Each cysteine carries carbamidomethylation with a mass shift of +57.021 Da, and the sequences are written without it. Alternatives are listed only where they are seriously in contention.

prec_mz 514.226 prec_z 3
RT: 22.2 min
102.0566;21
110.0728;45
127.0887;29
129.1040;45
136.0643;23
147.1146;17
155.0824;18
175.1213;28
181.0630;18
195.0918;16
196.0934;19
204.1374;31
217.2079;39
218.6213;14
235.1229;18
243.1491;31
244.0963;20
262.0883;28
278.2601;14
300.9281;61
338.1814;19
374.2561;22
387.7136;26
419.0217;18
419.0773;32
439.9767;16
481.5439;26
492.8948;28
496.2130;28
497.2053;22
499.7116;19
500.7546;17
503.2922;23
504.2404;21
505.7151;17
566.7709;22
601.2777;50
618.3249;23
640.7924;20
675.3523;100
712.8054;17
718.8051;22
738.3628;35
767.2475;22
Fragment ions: 175.1213 [y1 +R]; 374.2561 [y3 +AK]; 503.2922 [y4 +E]; 618.3249 [y5 +D]; 675.3523 [y6 +G]; 338.1814 [y6++]; 387.7136 [y7++ +V]; 566.7709 [y10++ +NED]; 262.0883 [b2 +NM[Oxidation]]; 767.2475 [b6]; 243.1491 [y4-H2O++]; 102.0566 [Imm-E]
Candidate sequences:
  NM[Oxidation]M[Oxidation]NEDVGDEAKR, almost certain
PTMs: oxidation on M2 and oxidation on M3
Explained intensity: 31%
Bond coverage: 8 of 12
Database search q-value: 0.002
Precursor neutral mass: 1539.656 Da
Order taken from the database: N1-M2, N4-D6, A11-K12

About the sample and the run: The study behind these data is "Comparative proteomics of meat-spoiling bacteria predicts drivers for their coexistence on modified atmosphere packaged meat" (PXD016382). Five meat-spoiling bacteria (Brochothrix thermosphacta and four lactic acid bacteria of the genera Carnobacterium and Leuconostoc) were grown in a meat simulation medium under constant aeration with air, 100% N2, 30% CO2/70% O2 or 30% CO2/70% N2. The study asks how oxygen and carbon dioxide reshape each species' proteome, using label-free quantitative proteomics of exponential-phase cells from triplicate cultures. Conditions of this sample: material: bacterial cells; medium: meat simulation medium; time: exponential growth phase. Protease used: trypsin. Which instrument and fragmentation? Q Exactive HF-X and HCD.